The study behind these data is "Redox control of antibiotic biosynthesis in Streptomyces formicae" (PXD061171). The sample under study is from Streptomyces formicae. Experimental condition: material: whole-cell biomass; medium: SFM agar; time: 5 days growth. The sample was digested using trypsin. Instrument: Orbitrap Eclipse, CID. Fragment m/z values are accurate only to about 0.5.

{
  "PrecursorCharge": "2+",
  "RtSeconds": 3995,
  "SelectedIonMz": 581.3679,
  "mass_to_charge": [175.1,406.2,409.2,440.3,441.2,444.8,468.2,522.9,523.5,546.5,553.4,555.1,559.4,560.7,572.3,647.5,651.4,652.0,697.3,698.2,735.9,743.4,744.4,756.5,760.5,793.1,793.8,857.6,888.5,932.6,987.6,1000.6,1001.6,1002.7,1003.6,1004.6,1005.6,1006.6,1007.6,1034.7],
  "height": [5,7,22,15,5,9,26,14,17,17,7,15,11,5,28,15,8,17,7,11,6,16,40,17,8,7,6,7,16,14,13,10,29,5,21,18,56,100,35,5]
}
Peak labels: y1 +R = 175.1 | y8 = 756.5 | b1 +(+304.21)-T = 406.2 | b4 +GAL = 647.5 | b5 +L = 760.5 | b7 +GA = 888.5 | b8 +V = 987.6 | precursor-H2O(2+) = 572.3
Assignment: (+304.21)-TGALLGAVR
Match probability: 0.90
Calculated mass: 1160.7202 Da
Precursor error: +0.9 ppm
Matched intensity: 16%
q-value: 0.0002
Organism: Streptomyces formicae
Observed mass: 1160.721 Da
Residues the ladder does not order: G2-L4, G6-A7